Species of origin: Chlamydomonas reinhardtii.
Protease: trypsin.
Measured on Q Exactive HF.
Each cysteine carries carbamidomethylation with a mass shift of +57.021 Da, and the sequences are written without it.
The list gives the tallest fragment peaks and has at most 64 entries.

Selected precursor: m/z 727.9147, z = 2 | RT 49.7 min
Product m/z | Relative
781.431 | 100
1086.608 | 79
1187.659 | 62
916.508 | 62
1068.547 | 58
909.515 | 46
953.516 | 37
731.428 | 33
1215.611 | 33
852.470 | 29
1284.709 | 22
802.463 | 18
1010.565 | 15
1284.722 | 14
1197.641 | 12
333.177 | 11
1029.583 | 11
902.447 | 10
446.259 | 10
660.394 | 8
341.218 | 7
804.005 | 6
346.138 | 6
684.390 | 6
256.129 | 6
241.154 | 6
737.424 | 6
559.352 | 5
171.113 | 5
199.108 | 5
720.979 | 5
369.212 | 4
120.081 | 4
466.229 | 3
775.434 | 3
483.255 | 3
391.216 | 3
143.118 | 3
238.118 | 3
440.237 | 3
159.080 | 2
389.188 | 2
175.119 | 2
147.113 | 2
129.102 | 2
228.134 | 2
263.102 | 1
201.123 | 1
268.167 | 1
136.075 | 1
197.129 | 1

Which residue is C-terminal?
Lysine (K).

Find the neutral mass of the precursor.
M = (m/z − 1.00728) × 2 = 1453.815 Da.

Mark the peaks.
y1 +K: 147.113
y3 +GE: 333.177
y4 +I: 446.259
y5 +L: 559.352
y6 +T: 660.394
y7 +A: 731.428
y8 +A: 802.463
y9 +N: 916.508
y10 +L: 1029.583
y11 +G: 1086.608
y12 +T: 1187.659
y13 +P: 1284.722
b2 +AV: 171.113
b3 +P: 268.167
b4 +T: 369.212
y1-H2O: 129.102
a2: 143.118
a4: 341.218
internal VP: 197.129
internal PT: 199.108
internal LN: 228.134
internal PTG-H2O: 238.118
internal PTG: 256.129
internal PTGLN: 483.255

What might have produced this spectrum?
1. AVPTGLNAATLIGEK (99%)